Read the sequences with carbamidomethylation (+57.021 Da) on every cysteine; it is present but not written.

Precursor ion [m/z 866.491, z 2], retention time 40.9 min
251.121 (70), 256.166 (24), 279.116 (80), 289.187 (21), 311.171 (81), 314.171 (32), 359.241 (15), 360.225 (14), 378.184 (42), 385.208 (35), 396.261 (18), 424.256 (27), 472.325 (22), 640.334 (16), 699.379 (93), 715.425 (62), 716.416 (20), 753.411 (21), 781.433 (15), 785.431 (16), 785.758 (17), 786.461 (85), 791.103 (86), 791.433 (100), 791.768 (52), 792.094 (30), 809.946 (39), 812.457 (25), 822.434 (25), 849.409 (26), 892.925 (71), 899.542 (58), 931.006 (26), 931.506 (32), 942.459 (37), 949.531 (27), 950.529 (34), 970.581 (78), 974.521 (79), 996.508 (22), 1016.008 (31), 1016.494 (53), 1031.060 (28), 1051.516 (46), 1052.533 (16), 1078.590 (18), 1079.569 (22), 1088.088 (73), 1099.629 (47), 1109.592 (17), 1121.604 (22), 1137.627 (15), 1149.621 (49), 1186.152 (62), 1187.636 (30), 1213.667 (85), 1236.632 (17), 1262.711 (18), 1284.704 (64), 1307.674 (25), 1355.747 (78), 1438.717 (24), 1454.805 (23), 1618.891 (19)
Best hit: LGGELIAQKDSFLAAAK - good
PTMs: none
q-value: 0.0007
Measured neutral mass: 1730.967 Da
Residues whose order the peaks leave open: G3-L5, D10-L13, A15-K17
Labelled peaks: 289.187 [y3 +AAK], 360.225 [y4 +A], 822.434 [y8], 950.529 [y9 +K], 1078.590 [y10 +Q], 1149.621 [y11 +A], 1262.711 [y12 +I], 781.433 [y15^2 +GEL], 1618.891 [y16 +G], 809.946 [y16^2]

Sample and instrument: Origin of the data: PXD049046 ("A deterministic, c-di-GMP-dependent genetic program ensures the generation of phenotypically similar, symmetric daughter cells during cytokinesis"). Sample from Myxococcus xanthus. Cleaved with trypsin. Spectra from Orbitrap Exploris 480, fragmentation method HCD.